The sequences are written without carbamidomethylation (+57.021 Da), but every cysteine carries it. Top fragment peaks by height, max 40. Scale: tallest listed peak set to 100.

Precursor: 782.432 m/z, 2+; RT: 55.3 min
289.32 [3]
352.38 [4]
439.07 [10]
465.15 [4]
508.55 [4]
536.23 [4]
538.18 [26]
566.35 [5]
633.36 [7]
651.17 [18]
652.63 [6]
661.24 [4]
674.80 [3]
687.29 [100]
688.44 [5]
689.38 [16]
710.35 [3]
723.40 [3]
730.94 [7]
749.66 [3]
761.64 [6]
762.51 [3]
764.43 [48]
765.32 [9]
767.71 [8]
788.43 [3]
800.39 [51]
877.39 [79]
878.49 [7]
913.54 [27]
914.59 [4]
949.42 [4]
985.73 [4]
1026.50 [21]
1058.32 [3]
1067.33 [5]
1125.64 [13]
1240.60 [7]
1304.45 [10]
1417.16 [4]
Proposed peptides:
1. DAHDVLLLPMQALK [near certain, 99%]
PTMs: none
Formula: C70H118N18O20S
Theoretical neutral mass: 1562.8490 Da
Matched intensity: 83%
Backbone bonds with an ion: 8 of 13
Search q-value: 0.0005
Precursor neutral mass: 1562.849 Da
Explained peaks:
- 687.29: y6
- 800.39: y7 +L
- 913.54: y8 +L
- 1026.50: y9 +L
- 1125.64: y10 +V
- 1240.60: y11 +D
- 689.38: y12^2 +H
- 439.07: b4
- 538.18: b5 +V
- 651.17: b6 +L
- 764.43: b7 +L
- 877.39: b8 +L
- 1304.45: b12
- 633.36: b6-H2O
- 688.44: y6 isotope
- 765.32: b7 isotope
- 878.49: b8 isotope
- 914.59: y8 isotope

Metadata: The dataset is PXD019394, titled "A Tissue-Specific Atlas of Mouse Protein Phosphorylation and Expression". Organism: Mus musculus. Experimental condition: run type: fraction series; material: testis; extract: phosphopeptides, SCX-IMAC enrichment; fraction: 10. Proteolysis was carried out with trypsin. Peptides were fragmented with CID and the spectra were recorded on LTQ Orbitrap. Fragment masses are of low resolution, good to about 0.5 m/z.